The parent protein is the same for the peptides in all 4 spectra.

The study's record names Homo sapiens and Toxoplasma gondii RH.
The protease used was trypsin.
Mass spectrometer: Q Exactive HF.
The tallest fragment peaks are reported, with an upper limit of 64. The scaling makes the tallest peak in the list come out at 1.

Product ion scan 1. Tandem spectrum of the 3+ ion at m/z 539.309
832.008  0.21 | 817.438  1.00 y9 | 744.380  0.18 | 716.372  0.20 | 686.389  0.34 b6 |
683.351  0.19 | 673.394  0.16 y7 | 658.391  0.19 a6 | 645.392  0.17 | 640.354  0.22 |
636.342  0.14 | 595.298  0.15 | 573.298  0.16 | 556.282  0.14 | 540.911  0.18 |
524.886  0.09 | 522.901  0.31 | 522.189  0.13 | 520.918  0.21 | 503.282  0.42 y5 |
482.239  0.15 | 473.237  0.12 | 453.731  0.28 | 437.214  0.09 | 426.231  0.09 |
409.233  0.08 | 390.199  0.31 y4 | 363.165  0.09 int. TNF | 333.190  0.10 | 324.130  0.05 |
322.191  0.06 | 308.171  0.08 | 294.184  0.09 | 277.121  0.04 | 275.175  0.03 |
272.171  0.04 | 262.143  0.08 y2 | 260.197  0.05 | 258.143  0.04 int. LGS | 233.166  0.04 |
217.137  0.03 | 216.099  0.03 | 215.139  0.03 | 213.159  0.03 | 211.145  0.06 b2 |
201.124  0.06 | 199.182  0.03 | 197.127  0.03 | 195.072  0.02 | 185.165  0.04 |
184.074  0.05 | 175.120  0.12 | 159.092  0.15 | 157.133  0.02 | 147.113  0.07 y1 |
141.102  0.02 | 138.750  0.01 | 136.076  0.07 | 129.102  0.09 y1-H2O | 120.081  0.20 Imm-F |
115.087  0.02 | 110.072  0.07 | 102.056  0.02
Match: IPITNFLGSGIIGADK (prob. 99%)

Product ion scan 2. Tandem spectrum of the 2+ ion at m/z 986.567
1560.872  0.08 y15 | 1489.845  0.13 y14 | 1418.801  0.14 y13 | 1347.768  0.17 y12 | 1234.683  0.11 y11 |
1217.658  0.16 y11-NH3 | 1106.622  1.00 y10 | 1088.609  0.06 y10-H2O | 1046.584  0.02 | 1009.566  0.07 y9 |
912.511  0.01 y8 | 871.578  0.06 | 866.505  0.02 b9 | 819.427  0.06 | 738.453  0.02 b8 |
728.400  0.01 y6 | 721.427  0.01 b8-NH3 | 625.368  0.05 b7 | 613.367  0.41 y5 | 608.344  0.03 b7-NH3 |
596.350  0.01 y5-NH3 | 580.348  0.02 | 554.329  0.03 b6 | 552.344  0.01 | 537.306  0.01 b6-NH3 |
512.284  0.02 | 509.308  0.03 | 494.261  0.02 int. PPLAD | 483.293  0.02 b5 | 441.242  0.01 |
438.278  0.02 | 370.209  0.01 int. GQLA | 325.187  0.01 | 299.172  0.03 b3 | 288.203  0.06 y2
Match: LGQLAAALQPPLADPLDLR (prob. 99%)

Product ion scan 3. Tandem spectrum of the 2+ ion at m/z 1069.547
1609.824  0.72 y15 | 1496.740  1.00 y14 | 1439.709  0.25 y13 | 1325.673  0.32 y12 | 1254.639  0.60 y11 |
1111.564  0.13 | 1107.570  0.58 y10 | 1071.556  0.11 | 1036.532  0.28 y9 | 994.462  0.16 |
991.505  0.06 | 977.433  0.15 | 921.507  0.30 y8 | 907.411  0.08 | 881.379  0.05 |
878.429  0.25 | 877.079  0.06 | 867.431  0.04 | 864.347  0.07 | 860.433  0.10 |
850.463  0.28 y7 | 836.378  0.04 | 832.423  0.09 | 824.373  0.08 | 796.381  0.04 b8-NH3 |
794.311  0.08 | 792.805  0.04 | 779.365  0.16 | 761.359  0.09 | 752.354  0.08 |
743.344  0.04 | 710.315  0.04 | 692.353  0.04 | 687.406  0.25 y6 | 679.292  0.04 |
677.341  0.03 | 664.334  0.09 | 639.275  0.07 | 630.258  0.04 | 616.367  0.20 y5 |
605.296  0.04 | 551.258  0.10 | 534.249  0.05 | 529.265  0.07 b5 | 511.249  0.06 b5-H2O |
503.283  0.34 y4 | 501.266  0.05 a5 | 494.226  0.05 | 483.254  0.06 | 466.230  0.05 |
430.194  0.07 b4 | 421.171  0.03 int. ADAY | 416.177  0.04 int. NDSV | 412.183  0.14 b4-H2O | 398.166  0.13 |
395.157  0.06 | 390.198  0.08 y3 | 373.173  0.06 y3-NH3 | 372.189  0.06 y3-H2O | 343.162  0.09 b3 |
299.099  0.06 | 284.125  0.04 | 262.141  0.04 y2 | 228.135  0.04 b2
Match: LNDSVLGNAFADAYAILQDK (prob. 99%)

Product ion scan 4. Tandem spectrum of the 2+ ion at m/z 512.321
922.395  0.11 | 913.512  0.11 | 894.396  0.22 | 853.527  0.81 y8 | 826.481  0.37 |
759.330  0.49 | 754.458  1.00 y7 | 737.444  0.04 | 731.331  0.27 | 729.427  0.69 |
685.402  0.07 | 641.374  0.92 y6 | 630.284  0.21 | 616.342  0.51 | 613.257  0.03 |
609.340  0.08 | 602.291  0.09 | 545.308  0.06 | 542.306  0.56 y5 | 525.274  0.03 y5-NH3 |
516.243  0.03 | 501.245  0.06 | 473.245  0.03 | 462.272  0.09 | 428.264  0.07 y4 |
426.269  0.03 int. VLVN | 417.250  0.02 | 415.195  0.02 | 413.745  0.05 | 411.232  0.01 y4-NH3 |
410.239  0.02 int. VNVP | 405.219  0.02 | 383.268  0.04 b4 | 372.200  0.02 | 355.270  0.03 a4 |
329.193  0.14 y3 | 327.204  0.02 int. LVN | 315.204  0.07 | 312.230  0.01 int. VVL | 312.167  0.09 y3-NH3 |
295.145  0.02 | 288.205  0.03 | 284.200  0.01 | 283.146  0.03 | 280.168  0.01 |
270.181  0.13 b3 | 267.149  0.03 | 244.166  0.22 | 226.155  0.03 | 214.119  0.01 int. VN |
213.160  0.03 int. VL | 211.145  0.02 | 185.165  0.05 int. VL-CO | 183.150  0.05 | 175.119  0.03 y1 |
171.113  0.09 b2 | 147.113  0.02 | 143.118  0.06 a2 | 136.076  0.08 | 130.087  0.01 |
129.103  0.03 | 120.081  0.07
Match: AVVLVNVPGR (prob. 99%)
Probable second peptide in the scan: SQREEEYFFAPK (3+), giving 147.113 -> y1 | 244.166 -> y2 | 315.204 -> y3 | 372.200 -> b3 | 462.272 -> y4 | 501.245 -> b4 | 609.340 -> y5 | 630.284 -> b5 | 759.330 -> b6 | 922.395 -> b7

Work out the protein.
Uncharacterized protein (BN1205_103255, A0A0F7USK3, Toxoplasma gondii).

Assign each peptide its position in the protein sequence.
LGQLAAALQPPLADPLDLR (86-104), AVVLVNVPGR (123-132), LNDSVLGNAFADAYAILQDK (232-251), IPITNFLGSGIIGADK (410-425).

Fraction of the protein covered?
Together they cover 65 out of 476 residues (14%).